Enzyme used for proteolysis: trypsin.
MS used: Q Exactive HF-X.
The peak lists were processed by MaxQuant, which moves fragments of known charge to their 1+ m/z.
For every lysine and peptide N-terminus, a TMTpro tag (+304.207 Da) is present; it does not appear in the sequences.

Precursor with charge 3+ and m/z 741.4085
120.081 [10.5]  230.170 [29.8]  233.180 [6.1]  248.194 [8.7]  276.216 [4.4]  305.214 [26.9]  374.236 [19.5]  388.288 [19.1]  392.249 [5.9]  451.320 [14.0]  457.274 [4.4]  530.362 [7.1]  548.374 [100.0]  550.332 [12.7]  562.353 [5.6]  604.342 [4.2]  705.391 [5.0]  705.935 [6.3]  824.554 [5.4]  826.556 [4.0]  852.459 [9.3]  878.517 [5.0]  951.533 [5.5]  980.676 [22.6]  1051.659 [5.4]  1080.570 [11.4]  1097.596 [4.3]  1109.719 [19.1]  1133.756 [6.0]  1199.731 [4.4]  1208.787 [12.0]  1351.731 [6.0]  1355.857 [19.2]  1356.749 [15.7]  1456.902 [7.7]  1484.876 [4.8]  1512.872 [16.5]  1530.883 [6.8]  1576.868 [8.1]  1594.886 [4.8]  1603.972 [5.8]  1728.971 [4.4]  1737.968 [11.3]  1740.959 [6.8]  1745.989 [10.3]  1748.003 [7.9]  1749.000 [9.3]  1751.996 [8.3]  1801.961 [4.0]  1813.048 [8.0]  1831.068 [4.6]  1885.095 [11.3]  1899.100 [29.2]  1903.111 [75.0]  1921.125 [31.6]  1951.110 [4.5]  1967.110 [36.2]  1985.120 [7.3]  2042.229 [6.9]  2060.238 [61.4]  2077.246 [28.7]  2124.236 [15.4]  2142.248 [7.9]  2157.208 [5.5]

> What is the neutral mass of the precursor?
The calculation (m/z − 1.00728) × 3 returns 2221.204 Da.

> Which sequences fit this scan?
S(ph)M(ox)FTFVEKPK
Assignment confidence: fairly high, 85%
Runners-up: SM(ox)FT(ph)FVEKPK (very low, 10%)

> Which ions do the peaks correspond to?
{"y2": 548.374, "cleaved tag": 305.214, "y3": 980.676, "y6": 1355.857, "y4": 1109.719, "y1": 451.320, "y5": 1208.787, "F immonium": 120.081, "b8-98": 1576.868, "y7": 1456.902, "y2-18": 530.362, "y8": 1603.972}

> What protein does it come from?
Synaptopodin (SYNPO, Q8N3V7), residues 623 to 632.

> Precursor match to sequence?
Using the theoretical m/z of 741.4086, one obtains an error of -0.1 ppm.

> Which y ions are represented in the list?
y1, y2, y3, y4, y5, y6, y7 and y8.

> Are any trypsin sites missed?
Zero missed sites.